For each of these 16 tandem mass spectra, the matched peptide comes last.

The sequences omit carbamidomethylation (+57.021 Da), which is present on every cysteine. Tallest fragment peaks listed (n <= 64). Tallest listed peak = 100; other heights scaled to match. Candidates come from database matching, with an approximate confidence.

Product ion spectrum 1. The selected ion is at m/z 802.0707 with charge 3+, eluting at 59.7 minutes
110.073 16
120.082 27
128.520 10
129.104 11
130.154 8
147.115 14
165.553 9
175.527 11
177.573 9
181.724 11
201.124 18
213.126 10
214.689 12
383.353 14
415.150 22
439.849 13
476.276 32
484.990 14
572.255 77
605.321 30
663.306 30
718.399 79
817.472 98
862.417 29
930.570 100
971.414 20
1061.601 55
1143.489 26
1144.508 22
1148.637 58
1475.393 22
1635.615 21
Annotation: 147.12 y1 +K | 476.28 y4 +SLE | 605.32 y5 +E | 718.40 y6 +L | 817.47 y7 +V | 930.57 y8 +L | 1061.60 y9 +M | 1148.64 y10 +S | 1143.49 b11 | 572.26 b11++ | 129.10 y1-H2O | 663.31 b13-H2O++ | 201.12 internal LS | 110.07 immonium H | 120.08 immonium F
Interpretation: FSHGQQNSAADLSMLVLESLEK
Estimated confidence: 0.90
Alternatives: n/a
Modifications: none | From protein: Golgi to ER traffic protein 4 homolog (GET4, Q7L5D6) | Position in protein: 74-95 | Neutral mass: 2403.190 Da

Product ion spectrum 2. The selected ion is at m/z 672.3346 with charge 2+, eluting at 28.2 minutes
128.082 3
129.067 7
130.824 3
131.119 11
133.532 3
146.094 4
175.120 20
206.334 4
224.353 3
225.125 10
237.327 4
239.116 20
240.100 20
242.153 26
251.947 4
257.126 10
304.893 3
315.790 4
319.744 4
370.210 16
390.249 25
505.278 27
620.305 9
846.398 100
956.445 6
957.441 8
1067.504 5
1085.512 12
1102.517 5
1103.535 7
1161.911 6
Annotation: 175.12 y1 +R | 390.25 y3 +SK | 505.28 y4 +D | 620.31 y5 +D | 846.40 y7 +PE | 1102.52 y9 +QQ | 242.15 b2 +LQ | 370.21 b3 +Q | 956.45 y8-H2O | 957.44 y8-NH3 | 225.13 b2-NH3 | 257.13 internal QQ
Interpretation: LQQQPEDDSKR
Estimated confidence: 0.99
Alternatives: n/a
Modifications: none | From protein: Signal recognition particle subunit SRP68 (SRP68, Q9UHB9) | Position in protein: 407-417 | Neutral mass: 1342.655 Da

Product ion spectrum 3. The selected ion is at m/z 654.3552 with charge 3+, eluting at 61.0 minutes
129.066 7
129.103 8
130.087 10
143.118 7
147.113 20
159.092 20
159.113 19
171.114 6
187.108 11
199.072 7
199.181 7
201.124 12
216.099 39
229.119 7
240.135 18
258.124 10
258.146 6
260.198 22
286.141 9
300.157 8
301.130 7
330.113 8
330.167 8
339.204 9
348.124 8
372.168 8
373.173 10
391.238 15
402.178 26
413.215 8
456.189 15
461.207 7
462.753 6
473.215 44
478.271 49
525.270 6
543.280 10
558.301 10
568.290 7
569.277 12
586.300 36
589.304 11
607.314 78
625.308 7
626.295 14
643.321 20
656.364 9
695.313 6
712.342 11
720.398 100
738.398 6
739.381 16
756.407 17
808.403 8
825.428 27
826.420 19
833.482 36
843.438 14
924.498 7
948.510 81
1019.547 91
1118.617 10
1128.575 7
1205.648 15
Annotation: 147.11 y1 +K | 260.20 y2 +L | 391.24 y3 +M | 478.27 y4 +S | 607.31 y5 +E | 720.40 y6 +I | 833.48 y7 +L | 948.51 y8 +D | 1019.55 y9 +A | 1118.62 y10 +V | 1205.65 y11 +S | 216.10 b2 +TN | 402.18 b3 +W | 473.22 b4 +A | 586.30 b5 +I | 643.32 b6 +G | 756.41 b7 +L | 843.44 b8 +S | 1128.58 b11 +VAD | 129.10 y1-H2O | 130.09 y1-NH3 | 589.30 y5-H2O | 199.07 b2-NH3 | 456.19 b4-NH3 | 568.29 b5-H2O | 569.28 b5-NH3 | 625.31 b6-H2O | 626.30 b6-NH3 | 738.40 b7-H2O | 739.38 b7-NH3 | 825.43 b8-H2O | 826.42 b8-NH3 | 924.50 b9-H2O | 558.30 a5 | 143.12 internal IG-CO | 159.11 internal SV-CO | 171.11 internal IG | 187.11 internal SV | 201.12 internal LS | 229.12 internal DL | 240.14 internal GLS-H2O | 258.12 internal WA | 258.15 internal GLS | 286.14 internal VAD | 300.16 internal ADL | 301.13 internal NW | 330.11 internal ESM-H2O | 330.17 internal IES | 348.12 internal ESM | 372.17 internal NWA | 373.17 internal SVAD | 461.21 internal IESM | 159.09 immonium W
Interpretation: TNWAIGLSVADLIESMLK
Estimated confidence: 0.99
Alternatives: n/a
Modifications: none | From protein: L-lactate dehydrogenase B chain (LDHB, P07195) | Position in protein: 249-266 | Neutral mass: 1960.044 Da

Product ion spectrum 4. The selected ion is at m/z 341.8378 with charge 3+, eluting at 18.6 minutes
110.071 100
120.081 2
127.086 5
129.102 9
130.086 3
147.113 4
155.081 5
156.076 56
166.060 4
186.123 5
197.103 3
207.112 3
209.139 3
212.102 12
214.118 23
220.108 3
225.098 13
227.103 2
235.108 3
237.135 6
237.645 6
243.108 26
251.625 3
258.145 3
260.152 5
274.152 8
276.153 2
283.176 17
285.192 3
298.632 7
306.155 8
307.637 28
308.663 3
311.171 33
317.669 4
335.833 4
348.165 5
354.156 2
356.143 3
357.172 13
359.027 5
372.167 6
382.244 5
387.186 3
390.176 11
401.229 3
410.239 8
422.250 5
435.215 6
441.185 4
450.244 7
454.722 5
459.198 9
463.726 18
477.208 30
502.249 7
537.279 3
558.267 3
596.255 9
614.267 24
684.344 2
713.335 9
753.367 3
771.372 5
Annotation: 156.08 y1 +H | 243.11 y2 +S | 390.18 y3 +F | 477.21 y4 +S | 614.27 y5 +H | 307.64 y5++ | 713.34 y6 +V | 357.17 y6++ | 435.22 y8++ +GV | 463.73 y9++ +G | 155.08 b2 +PG | 212.10 b3 +G | 311.17 b4 +V | 410.24 b5 +V | 274.15 b6++ +H | 317.67 b7++ +S | 225.10 y2-H2O | 372.17 y3-H2O | 459.20 y4-H2O | 596.26 y5-H2O | 298.63 y5-H2O++ | 348.17 y6-H2O++ | 454.72 y9-H2O++ | 308.66 b7-H2O++ | 127.09 a2 | 283.18 a4 | 382.24 a5 | 335.83 prec-H2O+++ | 207.11 internal SF-CO | 209.14 internal VH-CO | 214.12 internal GGV | 235.11 internal SF | 237.14 internal VH | 110.07 immonium H | 120.08 immonium F
Interpretation: PGGVVHSFSH
Estimated confidence: 0.99
Alternatives: n/a
Modifications: none | From protein: Myeloid-derived growth factor (MYDGF, Q969H8) | Position in protein: 44-53 | Neutral mass: 1022.492 Da

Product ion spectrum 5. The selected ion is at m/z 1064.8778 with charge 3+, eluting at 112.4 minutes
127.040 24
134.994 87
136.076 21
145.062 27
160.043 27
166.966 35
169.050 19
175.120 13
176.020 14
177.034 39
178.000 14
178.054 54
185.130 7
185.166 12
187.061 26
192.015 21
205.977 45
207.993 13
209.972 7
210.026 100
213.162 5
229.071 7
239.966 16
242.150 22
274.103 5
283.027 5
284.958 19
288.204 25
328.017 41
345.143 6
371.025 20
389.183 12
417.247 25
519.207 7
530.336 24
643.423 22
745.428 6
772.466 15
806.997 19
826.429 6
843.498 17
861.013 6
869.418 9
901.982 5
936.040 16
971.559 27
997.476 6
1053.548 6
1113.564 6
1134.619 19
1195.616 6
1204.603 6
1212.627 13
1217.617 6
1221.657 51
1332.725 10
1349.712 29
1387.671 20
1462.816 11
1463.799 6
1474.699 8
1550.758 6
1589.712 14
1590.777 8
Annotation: 175.12 y1 +R | 288.20 y2 +L | 417.25 y3 +E | 530.34 y4 +I | 643.42 y5 +I | 772.47 y6 +E | 843.50 y7 +A | 971.56 y8 +Q | 1134.62 y9 +Y | 1221.66 y10 +S | 1349.71 y11 +Q | 1462.82 y12 +L | 1113.56 b9 | 1212.63 b10 +V | 869.42 b7-NH3 | 997.48 b8-NH3 | 1195.62 b10-NH3 | 345.14 internal SEQ | 136.08 immonium Y
Interpretation: [Carbamyl]-QTEELNKQVVSSSEQLQSYQAEIIELR
Estimated confidence: 0.98
Alternatives: n/a
Modifications: carbamylation on the N-terminus | Neutral mass: 3191.612 Da

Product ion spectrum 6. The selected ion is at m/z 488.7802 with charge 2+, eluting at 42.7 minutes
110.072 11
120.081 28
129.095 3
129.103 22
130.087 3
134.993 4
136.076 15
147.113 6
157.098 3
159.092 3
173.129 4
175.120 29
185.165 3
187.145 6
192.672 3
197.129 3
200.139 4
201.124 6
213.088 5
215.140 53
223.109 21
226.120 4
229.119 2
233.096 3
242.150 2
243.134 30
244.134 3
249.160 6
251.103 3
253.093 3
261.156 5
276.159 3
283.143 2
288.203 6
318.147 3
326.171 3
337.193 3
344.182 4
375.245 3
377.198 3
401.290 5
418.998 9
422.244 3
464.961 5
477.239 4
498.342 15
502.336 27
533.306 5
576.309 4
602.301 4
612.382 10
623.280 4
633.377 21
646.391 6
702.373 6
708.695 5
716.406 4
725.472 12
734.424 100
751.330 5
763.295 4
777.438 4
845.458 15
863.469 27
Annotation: 175.12 y1 +R | 288.20 y2 +L | 401.29 y3 +I | 502.34 y4 +T | 633.38 y5 +M | 734.42 y6 +T | 863.47 y7 +E | 243.13 b2 +LE | 344.18 b3 +T | 845.46 y7-H2O | 326.17 b3-H2O | 215.14 a2 | 233.10 internal TM
Interpretation: LETMTILR
Estimated confidence: 0.99
Alternatives: n/a
Modifications: none | From protein: Optineurin (OPTN, Q96CV9) | Position in protein: 458-465 | Neutral mass: 975.546 Da

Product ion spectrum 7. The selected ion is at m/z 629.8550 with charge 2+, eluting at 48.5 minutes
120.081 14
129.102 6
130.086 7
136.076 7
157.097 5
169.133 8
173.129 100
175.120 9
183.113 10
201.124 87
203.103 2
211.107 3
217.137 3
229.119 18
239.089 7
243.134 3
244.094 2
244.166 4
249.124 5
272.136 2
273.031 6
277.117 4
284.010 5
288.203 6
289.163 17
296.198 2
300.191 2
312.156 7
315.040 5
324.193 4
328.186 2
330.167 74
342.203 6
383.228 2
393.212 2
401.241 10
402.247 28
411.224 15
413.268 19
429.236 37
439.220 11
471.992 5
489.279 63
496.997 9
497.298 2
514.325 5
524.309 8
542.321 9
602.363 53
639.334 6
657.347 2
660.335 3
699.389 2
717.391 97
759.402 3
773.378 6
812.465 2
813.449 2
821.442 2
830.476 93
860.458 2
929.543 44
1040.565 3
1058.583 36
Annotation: 175.12 y1 +R | 289.16 y2 +N | 402.25 y3 +I | 489.28 y4 +S | 602.36 y5 +L | 717.39 y6 +D | 830.48 y7 +L | 929.54 y8 +V | 1058.58 y9 +E | 201.12 b2 +SL | 330.17 b3 +E | 429.24 b4 +V | 542.32 b5 +L | 657.35 b6 +D | 272.14 y2-NH3 | 812.47 y7-H2O | 813.45 y7-NH3 | 183.11 b2-H2O | 312.16 b3-H2O | 411.22 b4-H2O | 524.31 b5-H2O | 639.33 b6-H2O | 173.13 a2 | 401.24 a4 | 514.33 a5 | 211.11 internal EV-H2O | 229.12 internal EV | 243.13 internal LE | 324.19 internal LEV-H2O | 328.19 internal VLD | 342.20 internal LEV
Interpretation: SLEVLDLSINR
Estimated confidence: 0.99
Alternatives: n/a
Modifications: none | From protein: Leucine-rich repeat-containing protein 31 (LRRC31, Q6UY01) | Position in protein: 227-237 | Neutral mass: 1257.695 Da

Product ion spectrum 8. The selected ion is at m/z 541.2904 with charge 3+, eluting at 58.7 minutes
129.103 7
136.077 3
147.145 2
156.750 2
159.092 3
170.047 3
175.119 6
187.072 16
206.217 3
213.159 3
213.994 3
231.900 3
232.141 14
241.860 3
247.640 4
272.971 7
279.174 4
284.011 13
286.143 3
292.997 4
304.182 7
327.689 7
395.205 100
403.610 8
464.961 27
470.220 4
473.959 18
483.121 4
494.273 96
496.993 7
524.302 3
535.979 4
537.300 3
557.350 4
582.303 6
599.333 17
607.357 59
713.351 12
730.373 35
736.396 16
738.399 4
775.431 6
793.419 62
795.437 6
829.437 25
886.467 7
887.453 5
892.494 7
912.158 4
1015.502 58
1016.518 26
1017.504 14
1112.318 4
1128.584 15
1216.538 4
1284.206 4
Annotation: 175.12 y1 +R | 232.14 y2 +G | 395.21 y3 +Y | 494.27 y4 +V | 247.64 y4++ | 607.36 y5 +L | 304.18 y5++ | 736.40 y6 +E | 793.42 y7 +G | 892.49 y8 +V | 599.33 b5 | 730.37 b6 +M | 829.44 b7 +V | 886.47 b8 +G | 1015.50 b9 +E | 1128.58 b10 +L | 524.30 b4-H2O | 582.30 b5-NH3 | 713.35 b6-NH3 | 187.07 internal GE | 213.16 internal LV | 136.08 immonium Y | 159.09 immonium W
Interpretation: KIWNGMVGELVYGR
Estimated confidence: 0.99
Alternatives: n/a
Modifications: none | From protein: Glutamate receptor 3 (GRIA3, P42263) | Position in protein: 488-501 | Neutral mass: 1620.849 Da

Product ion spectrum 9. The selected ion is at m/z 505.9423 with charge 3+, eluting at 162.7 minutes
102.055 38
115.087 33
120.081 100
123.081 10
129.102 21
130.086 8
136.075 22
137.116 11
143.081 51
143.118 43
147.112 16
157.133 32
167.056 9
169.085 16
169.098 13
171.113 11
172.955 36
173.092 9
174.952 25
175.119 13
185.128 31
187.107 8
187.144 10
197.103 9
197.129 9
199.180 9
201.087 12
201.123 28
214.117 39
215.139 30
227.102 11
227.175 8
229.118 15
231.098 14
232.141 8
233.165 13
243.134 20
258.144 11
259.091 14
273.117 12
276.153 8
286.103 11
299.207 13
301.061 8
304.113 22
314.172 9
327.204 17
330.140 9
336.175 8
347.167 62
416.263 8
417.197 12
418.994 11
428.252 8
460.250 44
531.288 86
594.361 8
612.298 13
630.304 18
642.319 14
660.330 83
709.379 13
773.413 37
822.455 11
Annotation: 347.17 y3 +GRD | 460.25 y4 +L | 531.29 y5 +A | 660.33 y6 +E | 773.41 y7 +L | 143.08 b2 +AA | 214.12 b3 +A | 327.20 b4 +I | 428.25 b5 +T | 630.30 b7 +SD | 273.12 y2-NH3 | 330.14 y3-NH3 | 642.32 y6-H2O | 612.30 b7-H2O | 115.09 a2 | 299.21 a4 | 286.10 internal TSD-H2O | 304.11 internal TSD | 314.17 internal LEA | 417.20 internal ITSD | 102.06 immonium E
Interpretation: AAAITSDILEALGRD
Estimated confidence: 0.99
Alternatives: n/a
Modifications: none | From protein: Periostin (POSTN, Q15063) | Position in protein: 252-266 | Neutral mass: 1514.805 Da

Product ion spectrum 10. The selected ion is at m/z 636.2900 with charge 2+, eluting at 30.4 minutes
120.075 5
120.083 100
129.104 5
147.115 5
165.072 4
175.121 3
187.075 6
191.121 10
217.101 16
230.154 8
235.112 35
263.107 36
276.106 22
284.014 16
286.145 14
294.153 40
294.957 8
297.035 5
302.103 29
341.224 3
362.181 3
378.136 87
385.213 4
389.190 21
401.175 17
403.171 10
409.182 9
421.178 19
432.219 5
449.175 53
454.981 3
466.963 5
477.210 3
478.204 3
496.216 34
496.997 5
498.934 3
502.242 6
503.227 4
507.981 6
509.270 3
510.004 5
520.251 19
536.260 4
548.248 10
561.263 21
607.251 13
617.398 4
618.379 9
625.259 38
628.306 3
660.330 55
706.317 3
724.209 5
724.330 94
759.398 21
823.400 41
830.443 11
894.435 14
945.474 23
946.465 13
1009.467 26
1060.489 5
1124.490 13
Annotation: 147.12 y1 +K | 294.15 y2 +M[Oxidation] | 409.18 y3 +D | 496.22 y4 +S | 263.11 b2 +FD | 378.14 b3 +D | 449.18 b4 +A | 548.25 b5 +V | 129.10 y1-H2O | 230.15 y2-CH4SO | 432.22 y4-CH4SO | 478.20 y4-H2O | 607.25 y5-NH3 | 706.32 y6-NH3 | 235.11 a2 | 421.18 a4 | 520.25 a5 | 286.15 internal DAV | 302.10 internal DDA | 385.21 internal DAVV | 401.18 internal DDAV | 120.08 immonium F
Interpretation: FDDAVVQSDM[Oxidation]K picked at isotope +1
Estimated confidence: 0.90
Alternatives: n/a
Modifications: oxidation on M10 | Neutral mass: 1270.565 Da (M+1 peak)

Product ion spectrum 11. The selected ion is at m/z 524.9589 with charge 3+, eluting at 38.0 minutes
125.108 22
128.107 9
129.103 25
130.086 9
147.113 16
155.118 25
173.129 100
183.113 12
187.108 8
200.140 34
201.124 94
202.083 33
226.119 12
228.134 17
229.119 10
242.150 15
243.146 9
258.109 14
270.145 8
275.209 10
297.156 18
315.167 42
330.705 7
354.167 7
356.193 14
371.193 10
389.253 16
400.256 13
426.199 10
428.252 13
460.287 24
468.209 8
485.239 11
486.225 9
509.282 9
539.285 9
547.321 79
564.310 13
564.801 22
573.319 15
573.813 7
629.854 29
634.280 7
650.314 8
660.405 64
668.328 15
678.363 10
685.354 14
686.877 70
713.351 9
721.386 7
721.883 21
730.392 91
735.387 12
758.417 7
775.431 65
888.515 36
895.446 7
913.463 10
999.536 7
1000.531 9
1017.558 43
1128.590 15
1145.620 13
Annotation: 147.11 y1 +K | 275.21 y2 +K | 389.25 y3 +N | 460.29 y4 +A | 547.32 y5 +S | 660.41 y6 +L | 330.71 y6++ | 775.43 y7 +D | 888.52 y8 +L | 1017.56 y9 +E | 509.28 y9++ | 1145.62 y10 +Q | 573.32 y10++ | 629.85 y11++ +L | 686.88 y12++ +N | 730.39 y13++ +S | 201.12 b2 +LS | 315.17 b3 +N | 428.25 b4 +L | 685.35 b6 +QE | 913.46 b8 +LD | 129.10 y1-H2O | 130.09 y1-NH3 | 1000.53 y9-NH3 | 1128.59 y10-NH3 | 564.31 y10-H2O++ | 564.80 y10-NH3++ | 678.36 y12-NH3++ | 721.39 y13-H2O++ | 721.88 y13-NH3++ | 183.11 b2-H2O | 297.16 b3-H2O | 539.29 b5-NH3 | 668.33 b6-NH3 | 895.45 b8-H2O | 173.13 a2 | 400.26 a4 | 200.14 internal NL-CO | 202.08 internal SN | 228.13 internal NL | 229.12 internal LD | 242.15 internal LQ | 243.15 internal NK | 258.11 internal QE | 356.19 internal NLQ | 371.19 internal LQE | 485.24 internal NLQE
Interpretation: LSNLQELDLSANKK
Estimated confidence: 0.99
Alternatives: n/a
Modifications: none | From protein: Leucine-rich repeat-containing protein 31 (LRRC31, Q6UY01) | Position in protein: 337-350 | Neutral mass: 1571.855 Da

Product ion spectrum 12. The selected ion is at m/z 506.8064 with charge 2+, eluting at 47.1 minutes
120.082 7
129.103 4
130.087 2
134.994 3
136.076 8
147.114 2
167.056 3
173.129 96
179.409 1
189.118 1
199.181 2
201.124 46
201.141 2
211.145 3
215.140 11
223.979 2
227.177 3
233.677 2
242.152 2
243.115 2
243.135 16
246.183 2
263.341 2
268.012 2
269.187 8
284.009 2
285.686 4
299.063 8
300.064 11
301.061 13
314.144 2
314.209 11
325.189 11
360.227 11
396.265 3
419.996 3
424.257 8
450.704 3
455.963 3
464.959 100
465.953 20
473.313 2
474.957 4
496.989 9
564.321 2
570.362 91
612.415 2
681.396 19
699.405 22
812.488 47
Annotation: 147.11 y1 +K | 246.18 y2 +V | 360.23 y3 +N | 473.31 y4 +L | 570.36 y5 +P | 285.69 y5++ | 699.41 y6 +Q[Deamidated] | 812.49 y7 +L | 201.12 b2 +SL | 314.21 b3 +L | 129.10 y1-H2O | 130.09 y1-NH3 | 173.13 a2 | 199.18 internal LL-CO | 211.15 internal PL | 215.14 internal LQ[Deamidated]-CO | 227.18 internal LL | 243.14 internal LQ[Deamidated] | 325.19 internal PLN | 424.26 internal PLNV
Interpretation: SLLQ[Deamidated]PLNVK
Estimated confidence: 0.99
Alternatives: n/a
Modifications: deamidation on Q4 | From protein: Keratin, type II cytoskeletal 2 epidermal (KRT2, P35908) | Position in protein: 158-166 | Neutral mass: 1011.598 Da

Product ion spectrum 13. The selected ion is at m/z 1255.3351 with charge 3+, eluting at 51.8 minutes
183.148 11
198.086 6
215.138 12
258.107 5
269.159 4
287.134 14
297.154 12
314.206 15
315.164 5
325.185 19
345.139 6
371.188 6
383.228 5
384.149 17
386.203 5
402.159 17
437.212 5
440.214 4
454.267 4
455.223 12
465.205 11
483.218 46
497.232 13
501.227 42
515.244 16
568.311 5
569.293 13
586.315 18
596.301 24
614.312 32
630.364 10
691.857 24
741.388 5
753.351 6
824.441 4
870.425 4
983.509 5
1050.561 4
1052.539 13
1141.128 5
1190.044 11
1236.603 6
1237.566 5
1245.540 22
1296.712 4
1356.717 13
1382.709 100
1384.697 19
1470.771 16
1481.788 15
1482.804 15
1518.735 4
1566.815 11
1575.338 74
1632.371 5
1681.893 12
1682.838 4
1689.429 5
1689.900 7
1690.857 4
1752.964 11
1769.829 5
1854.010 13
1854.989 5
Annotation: 630.36 y5 | 1382.71 y12 | 691.86 y12++ | 1481.79 y13 +V | 741.39 y13++ | 1681.89 y15 +TV | 1752.96 y16 +A | 1854.01 y17 +T | 1356.72 y25++ | 1575.34 y29++ | 1689.43 y31++ +DI | 315.16 b4 | 386.20 b5 +A | 501.23 b6 +D | 614.31 b7 +I | 824.44 b9 +PI | 870.43 y7-H2O | 1566.82 y29-NH3++ | 297.15 b4-H2O | 483.22 b6-H2O | 596.30 b7-H2O | 586.32 a7 | 215.14 internal LT | 258.11 internal AAD | 287.13 internal GSAA | 314.21 internal LSL | 325.19 internal PIN | 345.14 internal SAAD
Interpretation: VGSAADIPINISETDLSLLTATVVPPSGREEPCLLK picked at isotope +1
Estimated confidence: 0.85
Alternatives: n/a
Modifications: only the fixed ones | From protein: Filamin-A (FLNA, P21333) | Position in protein: 1965-2000 | Neutral mass: 3762.983 Da (M+1 peak)

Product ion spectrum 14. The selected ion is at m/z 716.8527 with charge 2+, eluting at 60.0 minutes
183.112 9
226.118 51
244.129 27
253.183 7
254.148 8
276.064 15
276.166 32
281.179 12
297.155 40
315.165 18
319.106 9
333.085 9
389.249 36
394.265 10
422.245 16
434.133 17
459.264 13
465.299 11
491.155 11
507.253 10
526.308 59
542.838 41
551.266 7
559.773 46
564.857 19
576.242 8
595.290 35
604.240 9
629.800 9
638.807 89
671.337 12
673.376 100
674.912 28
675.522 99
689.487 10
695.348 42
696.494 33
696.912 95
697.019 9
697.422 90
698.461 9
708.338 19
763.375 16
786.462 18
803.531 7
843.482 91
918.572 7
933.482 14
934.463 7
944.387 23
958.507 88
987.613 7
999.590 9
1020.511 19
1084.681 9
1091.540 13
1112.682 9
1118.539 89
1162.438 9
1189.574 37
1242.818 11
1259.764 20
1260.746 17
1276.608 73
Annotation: 276.17 y2 +TR | 389.25 y3 +L | 526.31 y4 +H | 673.38 y5 +F | 786.46 y6 +I | 843.48 y7 +G | 422.25 y7++ | 958.51 y8 +D | 1118.54 y9 +C | 559.77 y9++ | 1189.57 y10 +A | 595.29 y10++ | 1276.61 y11 +S | 638.81 y11++ | 244.13 b2 +[Carbamyl]-IS | 315.17 b3 +A | 629.80 b11++ | 226.12 b2-H2O | 297.16 b3-H2O | 708.34 prec-NH3++ | 276.06 internal CD | 319.11 internal SAC | 333.09 internal CDG | 434.13 internal SACD
Interpretation: [Carbamyl]-ISACDGIFHLTR
Estimated confidence: 0.99
Alternatives: n/a
Modifications: carbamylation on the N-terminus | From protein: Obg-like ATPase 1 (OLA1, Q9NTK5) | Position in protein: 114-125 | Neutral mass: 1431.691 Da

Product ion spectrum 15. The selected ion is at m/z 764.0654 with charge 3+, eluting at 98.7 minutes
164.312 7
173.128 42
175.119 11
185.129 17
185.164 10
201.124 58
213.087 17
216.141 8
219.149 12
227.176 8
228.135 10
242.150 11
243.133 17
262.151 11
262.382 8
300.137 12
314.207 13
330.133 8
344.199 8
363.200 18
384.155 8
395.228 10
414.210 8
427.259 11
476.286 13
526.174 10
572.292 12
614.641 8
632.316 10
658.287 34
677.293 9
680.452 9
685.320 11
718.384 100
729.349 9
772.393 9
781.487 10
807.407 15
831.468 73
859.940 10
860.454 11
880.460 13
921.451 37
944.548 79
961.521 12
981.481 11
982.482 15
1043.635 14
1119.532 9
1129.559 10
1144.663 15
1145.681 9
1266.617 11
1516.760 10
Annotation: 175.12 y1 +R | 262.15 y2 +S | 363.20 y3 +T | 476.29 y4 +L | 718.38 y6 +NQ | 831.47 y7 +L | 944.55 y8 +I | 1043.64 y9 +V | 1144.66 y10 +T | 859.94 y16++ | 201.12 b2 +SL | 314.21 b3 +L | 572.29 b5 +EE | 173.13 a2 | 227.18 internal LL | 228.14 internal LN | 242.15 internal QL | 243.13 internal LE
Interpretation: SLLEEPGN[Deamidated]GTFTVILNQLTSR
Estimated confidence: 0.98
Alternatives: n/a
Modifications: deamidation on N8 | From protein: Polymeric immunoglobulin receptor (PIGR, P01833) | Position in protein: 414-434 | Neutral mass: 2289.174 Da

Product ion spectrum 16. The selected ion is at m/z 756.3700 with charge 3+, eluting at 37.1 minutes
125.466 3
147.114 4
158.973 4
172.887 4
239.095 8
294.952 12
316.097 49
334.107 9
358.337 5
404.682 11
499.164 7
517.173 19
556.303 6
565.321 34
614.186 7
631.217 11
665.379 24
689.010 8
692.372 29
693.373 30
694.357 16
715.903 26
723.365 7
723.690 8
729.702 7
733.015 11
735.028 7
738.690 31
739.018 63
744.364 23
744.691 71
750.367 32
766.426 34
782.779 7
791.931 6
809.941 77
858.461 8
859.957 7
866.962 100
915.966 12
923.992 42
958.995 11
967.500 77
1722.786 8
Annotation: 565.32 y10++ | 665.38 y12++ +SI | 715.90 y13++ +T | 766.43 y14++ +T | 809.94 y15++ +S | 866.96 y16++ +N | 923.99 y17++ +N | 967.50 y18++ +S | 334.11 b3 +EGM[Oxidation] | 959.00 y18-NH3++ | 316.10 b3-H2O | 517.17 b5-H2O | 631.22 b6-H2O | 750.37 prec-H2O+++
Interpretation: EGM[Oxidation]SNNSTTSISQARKAVEQL
Estimated confidence: 0.90
Alternatives: n/a
Modifications: oxidation on M3 | From protein: Guanine nucleotide-binding protein G(I)/G(S)/G(O) subunit gamma-4 (GNG4, P50150) | Position in protein: 3-23 | Neutral mass: 2266.088 Da

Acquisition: Sampled organism(s): Homo sapiens. Ions fragmented via HCD.